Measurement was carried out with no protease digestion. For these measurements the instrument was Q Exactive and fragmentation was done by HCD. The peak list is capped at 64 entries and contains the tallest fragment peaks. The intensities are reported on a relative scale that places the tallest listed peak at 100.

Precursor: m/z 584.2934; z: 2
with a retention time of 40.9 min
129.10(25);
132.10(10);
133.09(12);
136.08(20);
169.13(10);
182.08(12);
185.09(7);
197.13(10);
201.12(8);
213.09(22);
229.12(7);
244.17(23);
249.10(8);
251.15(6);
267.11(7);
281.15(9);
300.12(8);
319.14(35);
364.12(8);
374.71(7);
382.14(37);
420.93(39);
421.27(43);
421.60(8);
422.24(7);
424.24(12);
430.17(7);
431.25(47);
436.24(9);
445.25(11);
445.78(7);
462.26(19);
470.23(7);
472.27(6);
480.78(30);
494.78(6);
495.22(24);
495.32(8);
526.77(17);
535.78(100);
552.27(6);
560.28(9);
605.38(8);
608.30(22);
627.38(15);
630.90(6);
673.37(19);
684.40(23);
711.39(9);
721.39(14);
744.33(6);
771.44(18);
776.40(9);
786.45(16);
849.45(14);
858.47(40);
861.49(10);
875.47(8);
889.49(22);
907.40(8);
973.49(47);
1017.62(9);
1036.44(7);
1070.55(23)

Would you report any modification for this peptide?
No modifications to list.

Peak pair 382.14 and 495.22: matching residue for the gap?
The gap is 113.08, which matches leucine or isoleucine (L/I), residue mass 113.08.

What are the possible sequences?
{"DEHLLIQHY": "confident"}

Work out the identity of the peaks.
m/z 136.08: immonium Y
m/z 182.08: y1+
m/z 319.14: y2+
m/z 364.12: b3-H2O+
m/z 382.14: b3+
m/z 430.17: y3-NH3+
m/z 462.26: y7++
m/z 495.22: b4+
m/z 560.28: y4+
m/z 608.30: b5+
m/z 673.37: y5+
m/z 721.39: b6+
m/z 786.45: y6+
m/z 849.45: b7+

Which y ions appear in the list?
y1, y2, y4, y5, y6 and y7.

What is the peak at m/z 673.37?
The m/z 673.37 peak is y5+, meaning the last 5 residues (LIQHY), charge 1+.